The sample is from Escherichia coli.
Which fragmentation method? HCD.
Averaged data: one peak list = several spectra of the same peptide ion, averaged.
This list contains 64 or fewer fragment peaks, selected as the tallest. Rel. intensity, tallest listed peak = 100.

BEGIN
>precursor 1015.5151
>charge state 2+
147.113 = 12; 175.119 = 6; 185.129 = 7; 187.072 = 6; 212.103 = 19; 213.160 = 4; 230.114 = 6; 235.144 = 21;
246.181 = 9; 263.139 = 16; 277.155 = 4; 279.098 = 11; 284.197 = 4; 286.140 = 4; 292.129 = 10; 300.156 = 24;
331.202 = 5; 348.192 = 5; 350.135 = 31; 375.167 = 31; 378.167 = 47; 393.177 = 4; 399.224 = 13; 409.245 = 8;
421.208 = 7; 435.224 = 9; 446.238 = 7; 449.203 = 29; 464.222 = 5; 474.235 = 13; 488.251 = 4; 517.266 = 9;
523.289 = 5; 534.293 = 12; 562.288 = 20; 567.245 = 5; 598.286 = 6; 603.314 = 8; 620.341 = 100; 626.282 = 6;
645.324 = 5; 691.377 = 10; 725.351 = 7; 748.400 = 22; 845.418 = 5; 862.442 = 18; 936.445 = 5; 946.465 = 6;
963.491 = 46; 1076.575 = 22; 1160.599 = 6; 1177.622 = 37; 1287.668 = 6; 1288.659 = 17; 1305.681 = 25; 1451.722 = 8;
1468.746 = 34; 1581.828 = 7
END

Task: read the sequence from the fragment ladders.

Converting the precursor at m/z 1015.5151 (2+) to neutral mass gives 2029.016 Da.

y ladder from the C-terminus, baseline water + proton = 19.018:
y1 147.113: +128.095 = K
y2 246.181: +99.068 = V
y3 409.245: +163.064 = Y
y4 523.289: +114.044 = N
y5 620.341: +97.052 = P
y6 691.377: +71.036 = A
y7 748.400: +57.023 = G
y8 862.442: +114.042 = N
y9 963.491: +101.049 = T
y10 1076.575: +113.084 = L/I
y11 1177.622: +101.047 = T
y12 1305.681: +128.059 = Q
y13 1468.746: +163.065 = Y
y14 1581.828: +113.082 = L/I
Whole peptide (MH+) minus the last y ion: 448.19 = an unassigned stretch

For the b series, read from the N-terminus and start from a proton (1.007):
b2 263.139: +262.132 = a gap consistent with V + Y
b3 378.167: +115.028 = D
b4 449.203: +71.036 = A
b5 562.288: +113.085 = L/I
b6 725.351: +163.063 = Y

Reading, N- to C-terminus: [gap 262.132]DALYQTLTNGAPNYVK (unresolved stretches are given as masses). Read L as L or I.

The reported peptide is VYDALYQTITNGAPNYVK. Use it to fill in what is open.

Gap 262.132 -> VY (262.132)
Peptide mass: 2029.016 Da (calculated).

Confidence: 99%
Identified fragments: 147.113 = y1 | 185.129 = int(AL) | 187.072 = int(DA) | 212.103 = int(PN) | 230.114 = int(QT) | 235.144 = a2 | 246.181 = y2 | 263.139 = b2 | 277.155 = int(LY) | 279.098 = int(YD) | 292.129 = int(YQ) | 300.156 = int(DAL) | 348.192 = int(ALY) | 350.135 = int(YDA) | 375.167 = int(PNY) | 378.167 = b3 | 393.177 = int(YQT) | 409.245 = y3 | 421.208 = a4 | 449.203 = b4 | 474.235 = int(PNYV) | 523.289 = y4 | 534.293 = a5 | 562.288 = b5 | 603.314 = y5-NH3 | 620.341 = y5 | 691.377 = y6 | 725.351 = b6 | 748.400 = y7 | 845.418 = y8-NH3 | 862.442 = y8 | 936.445 = b8-H2O | 946.465 = y9-NH3 | 963.491 = y9 | 1076.575 = y10 | 1160.599 = y11-NH3 | 1177.622 = y11 | 1287.668 = y12-H2O | 1288.659 = y12-NH3 | 1305.681 = y12 | 1451.722 = y13-NH3 | 1468.746 = y13 | 1581.828 = y14